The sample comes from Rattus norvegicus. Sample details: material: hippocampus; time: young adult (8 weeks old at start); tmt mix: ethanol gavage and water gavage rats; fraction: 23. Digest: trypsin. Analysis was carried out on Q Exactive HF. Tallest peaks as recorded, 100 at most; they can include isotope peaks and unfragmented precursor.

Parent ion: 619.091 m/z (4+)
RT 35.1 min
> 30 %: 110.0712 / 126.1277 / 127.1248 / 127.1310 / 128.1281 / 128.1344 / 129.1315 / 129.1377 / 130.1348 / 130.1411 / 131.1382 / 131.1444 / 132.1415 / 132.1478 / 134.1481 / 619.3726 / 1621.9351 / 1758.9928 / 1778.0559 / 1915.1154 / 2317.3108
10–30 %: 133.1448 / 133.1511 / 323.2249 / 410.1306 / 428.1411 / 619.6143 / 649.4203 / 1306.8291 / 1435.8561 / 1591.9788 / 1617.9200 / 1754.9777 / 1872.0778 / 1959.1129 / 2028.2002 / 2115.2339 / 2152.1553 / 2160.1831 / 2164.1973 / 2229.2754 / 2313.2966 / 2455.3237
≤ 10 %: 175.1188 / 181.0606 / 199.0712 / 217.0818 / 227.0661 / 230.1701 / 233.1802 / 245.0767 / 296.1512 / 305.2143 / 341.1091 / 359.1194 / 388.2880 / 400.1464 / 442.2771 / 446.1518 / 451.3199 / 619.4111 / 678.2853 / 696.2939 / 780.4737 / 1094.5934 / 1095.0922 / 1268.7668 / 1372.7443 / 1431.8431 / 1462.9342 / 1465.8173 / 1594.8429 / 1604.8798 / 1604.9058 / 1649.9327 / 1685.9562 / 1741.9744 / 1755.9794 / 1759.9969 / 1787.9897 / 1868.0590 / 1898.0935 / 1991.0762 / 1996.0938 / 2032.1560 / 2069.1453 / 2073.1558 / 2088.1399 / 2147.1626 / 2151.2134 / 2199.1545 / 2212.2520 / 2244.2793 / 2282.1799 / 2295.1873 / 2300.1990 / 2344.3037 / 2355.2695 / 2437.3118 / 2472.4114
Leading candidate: EDNSIHWERPQK(tmtpro)PTK(tmtpro)
Estimated probability: 99%
Modifications: a TMTpro tag on K12 and a TMTpro tag on K15
Theoretical neutral mass: 2472.3371 Da
Intensity explained: 63%
Bond coverage: 11 of 14
Measured neutral mass: 2472.335 Da
Assigned peaks:
mz,ion
110.0712,immonium H
126.1277,reporter
127.1248,reporter
127.1310,reporter
128.1281,reporter
128.1344,reporter
129.1315,reporter
129.1377,reporter
130.1348,reporter
130.1411,reporter
131.1382,reporter
131.1444,reporter
132.1415,reporter
132.1478,reporter
133.1448,reporter
133.1511,reporter
134.1481,reporter
217.0818,a_2
227.0661,b_2-H2O
245.0767,b_2
305.2143,intact tag
341.1091,b_3-H2O
359.1194,b_3
428.1411,b_4-H2O
446.1518,b_4
451.3199,y_1
649.4203,y_3
678.2853,b_6-H2O
696.2939,b_6
1306.8291,y_6
1462.9342,y_7
1591.9788,y_8
1778.0559,y_9
1898.0935,y_10-NH3
1915.1154,y_10
2028.2002,y_11
2115.2339,y_12
2212.2520,y_13-NH3
2229.2754,y_13
2344.3037,y_14